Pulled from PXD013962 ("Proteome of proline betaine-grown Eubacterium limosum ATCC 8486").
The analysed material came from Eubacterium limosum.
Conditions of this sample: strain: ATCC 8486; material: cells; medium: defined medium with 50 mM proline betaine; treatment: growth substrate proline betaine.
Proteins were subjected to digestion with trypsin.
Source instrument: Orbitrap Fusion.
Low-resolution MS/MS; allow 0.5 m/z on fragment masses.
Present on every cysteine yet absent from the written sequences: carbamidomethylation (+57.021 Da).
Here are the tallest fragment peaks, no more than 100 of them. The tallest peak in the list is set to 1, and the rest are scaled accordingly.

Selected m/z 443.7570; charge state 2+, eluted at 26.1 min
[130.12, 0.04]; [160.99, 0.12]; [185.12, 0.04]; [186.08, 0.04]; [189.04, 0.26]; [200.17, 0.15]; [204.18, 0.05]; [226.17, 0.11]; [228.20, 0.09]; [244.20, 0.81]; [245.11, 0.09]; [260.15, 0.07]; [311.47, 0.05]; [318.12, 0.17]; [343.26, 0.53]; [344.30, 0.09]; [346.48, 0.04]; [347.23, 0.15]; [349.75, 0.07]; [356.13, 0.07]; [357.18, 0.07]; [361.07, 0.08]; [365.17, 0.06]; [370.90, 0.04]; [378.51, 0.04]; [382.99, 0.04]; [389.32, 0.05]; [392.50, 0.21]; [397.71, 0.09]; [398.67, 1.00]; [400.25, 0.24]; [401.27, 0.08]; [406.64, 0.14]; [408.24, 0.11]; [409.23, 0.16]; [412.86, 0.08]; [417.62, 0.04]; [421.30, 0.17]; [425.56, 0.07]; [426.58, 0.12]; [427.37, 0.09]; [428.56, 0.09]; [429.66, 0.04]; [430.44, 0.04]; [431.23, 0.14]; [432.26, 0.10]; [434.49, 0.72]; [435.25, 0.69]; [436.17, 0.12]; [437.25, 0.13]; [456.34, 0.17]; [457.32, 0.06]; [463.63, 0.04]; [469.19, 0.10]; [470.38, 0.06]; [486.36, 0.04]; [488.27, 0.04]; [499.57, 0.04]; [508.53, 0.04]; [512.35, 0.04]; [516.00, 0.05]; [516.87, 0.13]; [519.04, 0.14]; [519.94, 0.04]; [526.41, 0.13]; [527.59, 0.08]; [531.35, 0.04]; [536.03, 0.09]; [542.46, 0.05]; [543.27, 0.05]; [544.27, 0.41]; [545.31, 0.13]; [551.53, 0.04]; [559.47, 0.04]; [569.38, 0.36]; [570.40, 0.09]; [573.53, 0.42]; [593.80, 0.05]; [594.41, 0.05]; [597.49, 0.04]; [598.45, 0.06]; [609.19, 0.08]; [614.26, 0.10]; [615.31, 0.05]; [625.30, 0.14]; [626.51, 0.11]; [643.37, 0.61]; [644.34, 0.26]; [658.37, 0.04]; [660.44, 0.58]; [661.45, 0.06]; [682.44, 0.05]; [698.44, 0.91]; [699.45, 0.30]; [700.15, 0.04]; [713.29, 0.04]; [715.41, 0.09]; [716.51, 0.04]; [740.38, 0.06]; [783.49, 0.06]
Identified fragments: y6 (698.44), y2 (244.20), parent-H2O^2 (434.49), b6 (643.37), y3 (343.26), b5 (544.27), y5 (569.38), y6 isotope (699.45), b2 (189.04), b6 isotope (644.34), y4 (456.34), b3 (318.12), b4 (431.23), b6-H2O (625.30), b5 isotope (545.31), y2-H2O (226.17), y5 isotope (570.40), y4 isotope (457.32), b7 (740.38), y1-NH3 (130.12)
Peptide: GMEILVPK
Confidence: 0.99
Elemental formula: C40H71N9O11S
Calculated mass: 885.4994 Da
Intensity explained: 42%
Backbone bonds with an ion: 6 of 7
Order not fixed by the main ion series: G1-M2